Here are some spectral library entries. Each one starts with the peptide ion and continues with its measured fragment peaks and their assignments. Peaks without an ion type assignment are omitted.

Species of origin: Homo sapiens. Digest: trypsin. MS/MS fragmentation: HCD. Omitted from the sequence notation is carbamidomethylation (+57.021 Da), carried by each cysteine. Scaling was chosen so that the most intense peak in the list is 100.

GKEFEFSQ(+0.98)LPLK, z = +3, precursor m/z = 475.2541
120.0810 <100%> = Imm-F
129.1023 <33%> = y1-H2O
130.0863 <12%> = y1-NH3
147.1128 <24%> = y1
169.0972 <2%> = b2-NH3
179.1286 <3%> = y3²⁺
183.1492 <22%> = int. LP-CO
186.1237 <14%> = b2
189.0870 <6%> = int. SQ(+0.98)-CO
199.0715 <4%> = int. SQ(+0.98)-H2O
207.1128 <5%> = int. FS-CO
211.1441 <18%> = int. LP
217.0810 <10%> = int. SQ(+0.98)
235.1077 <3%> = int. FS
242.1863 <3%> = y2-H2O
249.1232 <8%> = int. EF-CO
259.1077 <10%> = int. EF-H2O
260.1968 <12%> = y2
277.1181 <7%> = int. EF
297.1557 <13%> = b3-H2O
312.1562 <2%> = int. SQ(+0.98)L-H2O
315.1641 <7%> = b3
324.2271 <3%> = int. LPL
330.1654 <2%> = int. SQ(+0.98)L
339.2390 <6%> = y3-H2O
357.2494 <82%> = y3
388.1495 <4%> = int. EFE-H2O
406.1615 <3%> = int. EFE
434.2431 <3%> = a4
444.2238 <6%> = b4-H2O
452.3232 <4%> = y4-H2O
462.2347 <10%> = b4
470.3338 <35%> = y4
534.2573 <2%> = b9²⁺
573.2664 <9%> = b5-H2O
591.2773 <10%> = b5
599.3764 <15%> = y5
668.3984 <3%> = y6-H2O
686.4088 <36%> = y6
720.3391 <2%> = b6-H2O
738.3464 <3%> = b6
815.4668 <2%> = y7-H2O
833.4768 <6%> = y7
936.4127 <2%> = b8-H2O
Posterior probability: 99%

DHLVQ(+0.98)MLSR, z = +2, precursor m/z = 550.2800
110.0717 <5%> = Imm-H
158.0921 <1%> = y1-NH3
173.1285 <9%> = int. LS-CO
175.1190 <6%> = y1
183.1129 <2%> = int. LS-H2O
201.1235 <10%> = int. LS
223.1554 <2%> = int. HL-CO
225.0982 <8%> = a2
235.0825 <16%> = b2-H2O
245.1243 <1%> = y2-NH3
251.1503 <5%> = int. HL
253.0930 <100%> = b2
262.1508 <4%> = y2
348.1664 <14%> = b3-H2O
358.2094 <1%> = y3-NH3
366.1772 <56%> = b3
375.2351 <3%> = y3
437.2492 <2%> = a4
447.2344 <3%> = b4-H2O
465.2461 <9%> = b4
492.7680 <4%> = y8²⁺
506.2758 <17%> = y4
541.2725 <6%> = parent-H2O²⁺
576.2797 <1%> = b5-H2O
594.2880 <4%> = b5
617.3043 <3%> = y5-H2O
635.3188 <31%> = y5
725.3248 <2%> = b6
734.3866 <65%> = y6
829.4527 <1%> = y7-H2O
847.4705 <64%> = y7
Posterior probability: 99%

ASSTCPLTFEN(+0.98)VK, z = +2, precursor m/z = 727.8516
120.0814 <3%> = Imm-F
129.1032 <10%> = y1-H2O
130.0872 <8%> = y1-NH3
131.0824 <13%> = a2
133.0439 <30%> = Imm-C(cam)
141.0667 <5%> = b2-H2O
147.1137 <17%> = y1
159.0775 <23%> = b2
161.0931 <5%> = int. ST-CO
171.0775 <13%> = int. ST-H2O
183.1504 <6%> = int. PL-CO
187.1453 <5%> = int. LT-CO
189.0882 <5%> = int. ST
211.1454 <6%> = int. PL
215.1401 <3%> = int. LT
221.1296 <3%> = int. TF-CO
228.0992 <21%> = b3-H2O
228.1717 <3%> = y2-H2O
234.0921 <3%> = int. TC-CO
244.0760 <3%> = int. TC-H2O
246.1104 <2%> = b3
246.1827 <27%> = y2
249.1248 <4%> = int. TF
262.0870 <13%> = int. TC
294.1826 <5%> = int. PLT-H2O
312.1937 <7%> = int. PLT
329.1472 <27%> = b4-H2O
331.1091 <12%> = int. STC-H2O
347.1560 <5%> = b4
349.1209 <2%> = int. STC
361.2105 <10%> = y3
371.1775 <6%> = int. CPL
392.1480 <4%> = int. FEN(+0.98)
474.7584 <8%> = y8²⁺
489.1783 <6%> = b5-H2O
490.2527 <10%> = y4
493.1949 <5%> = int. TFEN(+0.98)
507.1901 <2%> = b5
545.7679 <3%> = y9-H2O²⁺
554.7741 <11%> = y9²⁺
588.3066 <5%> = int. PLTFE
637.3228 <16%> = y5
703.3337 <19%> = int. PLTFEN(+0.98)
738.3715 <24%> = y6
851.4564 <8%> = y7
930.5043 <4%> = y8-H2O
948.5092 <100%> = y8
1091.5157 <2%> = y9-NH3
1108.5405 <15%> = y9
1209.5916 <3%> = y10
1210.5950 <3%> = y10 M+1
Posterior probability: 99%